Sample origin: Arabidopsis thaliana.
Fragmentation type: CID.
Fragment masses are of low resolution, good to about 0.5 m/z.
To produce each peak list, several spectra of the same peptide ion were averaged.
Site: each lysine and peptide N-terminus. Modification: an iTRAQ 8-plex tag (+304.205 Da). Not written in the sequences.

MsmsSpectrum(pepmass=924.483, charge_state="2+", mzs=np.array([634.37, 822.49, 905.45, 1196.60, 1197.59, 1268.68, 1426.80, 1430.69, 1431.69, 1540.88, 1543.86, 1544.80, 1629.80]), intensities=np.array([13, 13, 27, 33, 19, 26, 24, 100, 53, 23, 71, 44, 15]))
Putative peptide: LYATNSLFSAWDR
ID confidence: fairly confident, 90%
Other contenders: n/a
Modified residues: only the fixed ones
Formula: C78[13C]7H126N21[15N]O24
Calculated mass: 1846.9521 Da
Bonds covered: 2 of 12
Stretches of unproven order: Y2-A3, T4-R13
Peak labels:
ion	m/z
y12	1430.69
y12+i	1431.69
y10	1196.60
b11-H2O	1540.88
y10+i	1197.59
y5 or b3-H2O	634.37